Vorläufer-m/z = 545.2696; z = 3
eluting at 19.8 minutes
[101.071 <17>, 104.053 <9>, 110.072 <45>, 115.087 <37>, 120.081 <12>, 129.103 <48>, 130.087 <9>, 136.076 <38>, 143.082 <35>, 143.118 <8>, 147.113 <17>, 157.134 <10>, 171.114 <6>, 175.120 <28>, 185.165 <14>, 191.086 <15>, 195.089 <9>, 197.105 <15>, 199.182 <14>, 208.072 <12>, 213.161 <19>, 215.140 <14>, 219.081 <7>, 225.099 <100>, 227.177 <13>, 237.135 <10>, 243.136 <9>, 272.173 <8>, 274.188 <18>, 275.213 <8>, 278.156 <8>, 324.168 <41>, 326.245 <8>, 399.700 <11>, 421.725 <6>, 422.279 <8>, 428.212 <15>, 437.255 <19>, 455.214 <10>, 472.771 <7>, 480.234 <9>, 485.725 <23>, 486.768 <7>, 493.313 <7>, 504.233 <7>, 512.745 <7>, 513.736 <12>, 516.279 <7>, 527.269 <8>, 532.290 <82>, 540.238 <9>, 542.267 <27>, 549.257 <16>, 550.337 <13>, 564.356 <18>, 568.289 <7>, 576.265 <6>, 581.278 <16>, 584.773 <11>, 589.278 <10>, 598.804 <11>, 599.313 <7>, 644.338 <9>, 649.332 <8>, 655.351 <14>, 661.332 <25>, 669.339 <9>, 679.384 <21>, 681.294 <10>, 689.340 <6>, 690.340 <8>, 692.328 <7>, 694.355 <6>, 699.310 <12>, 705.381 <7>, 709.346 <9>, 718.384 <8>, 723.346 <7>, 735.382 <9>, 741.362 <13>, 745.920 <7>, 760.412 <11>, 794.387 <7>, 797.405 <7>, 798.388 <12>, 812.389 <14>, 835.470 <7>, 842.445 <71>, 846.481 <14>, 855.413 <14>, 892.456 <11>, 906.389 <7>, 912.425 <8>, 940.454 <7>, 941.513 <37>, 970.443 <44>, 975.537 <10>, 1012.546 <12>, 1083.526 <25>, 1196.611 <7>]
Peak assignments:
- immonium Q, 101.071
- immonium M, 104.053
- immonium H, 110.072
- y1-H2O, 129.103
- y1-NH3, 130.087
- y1, 147.113
- a2, 191.086
- b2, 219.081
- y2, 278.156
- b4, 455.214
- y4, 480.234
- b9++, 527.269
- b5, 568.289
- y5, 581.278
- b6, 669.339
- y6-NH3, 692.328
- y6, 709.346
- b7, 797.405
Match: SMVHLTQQQTAMMK, 90%
Elemental formula: C67H116N20O21S3 | Calculated monoisotopic mass: 1632.7786 Da | Mass error: +5.1 ppm | Matched intensity: 16% | Bonds covered: 10 of 13 | From protein: HTH merR-type domain-containing protein (DVU_0012, Q72G48) | Precursor neutral mass: 1632.787 Da | Order not shown by the fragments: S1-M2, V3-H4, A11-M12

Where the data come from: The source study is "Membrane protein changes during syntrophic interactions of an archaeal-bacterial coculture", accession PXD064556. The study's record names Nitratidesulfovibrio vulgaris str. Hildenborough and Methanococcus maripaludis S2. Conditions of this sample: material: whole cells; medium: CCMA medium, anaerobic, 37 °C; time: stationary phase. The digest was prepared with trypsin. Run on Orbitrap Exploris 480, fragmented with HCD.